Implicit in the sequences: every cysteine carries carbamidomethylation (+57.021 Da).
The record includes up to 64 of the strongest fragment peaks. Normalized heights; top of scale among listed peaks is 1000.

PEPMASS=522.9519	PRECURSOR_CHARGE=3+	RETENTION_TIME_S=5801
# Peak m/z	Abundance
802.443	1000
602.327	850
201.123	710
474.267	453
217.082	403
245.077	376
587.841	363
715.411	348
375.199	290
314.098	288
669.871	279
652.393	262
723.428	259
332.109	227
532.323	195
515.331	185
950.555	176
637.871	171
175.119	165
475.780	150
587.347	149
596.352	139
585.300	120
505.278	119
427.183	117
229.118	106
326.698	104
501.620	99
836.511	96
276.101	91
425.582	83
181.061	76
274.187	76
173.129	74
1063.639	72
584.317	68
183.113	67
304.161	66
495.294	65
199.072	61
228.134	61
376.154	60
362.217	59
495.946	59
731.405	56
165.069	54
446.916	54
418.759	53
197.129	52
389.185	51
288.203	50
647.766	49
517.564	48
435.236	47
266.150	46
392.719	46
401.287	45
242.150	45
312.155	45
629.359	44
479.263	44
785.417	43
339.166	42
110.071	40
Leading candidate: N(deam)LM(ox)QLNLAHNILR, 0.98
Elemental formula: C67H115N21O20S
Calculated monoisotopic mass: 1565.8348 Da
Intensity explained: 39%
Cleavages seen: 11 of 12
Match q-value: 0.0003
Observed mass: 1565.834 Da
Order not shown by the fragments: N1-L2
Matched peaks:
201.123 a2
587.841 y10-17^2
669.871 y11^2
652.393 y5
723.428 y6
532.323 y9^2
515.331 y4
950.555 y8
637.871 y11-64^2
175.119 y1
475.780 y8^2
596.352 y10^2
229.118 b2
326.698 y5^2
501.620 p-64^3
836.511 y7
1063.639 y9
376.154 b3
362.217 y6^2
446.916 y11^3
418.759 y7^2
389.185 internal LM(ox)Q
288.203 y2
401.287 y3
312.155 b3-64
110.071 imm H

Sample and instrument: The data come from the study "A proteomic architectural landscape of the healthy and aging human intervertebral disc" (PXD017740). The specimen is from Homo sapiens. Protein digestion was performed with trypsin. How were the spectra acquired? On Orbitrap Fusion Lumos, using HCD.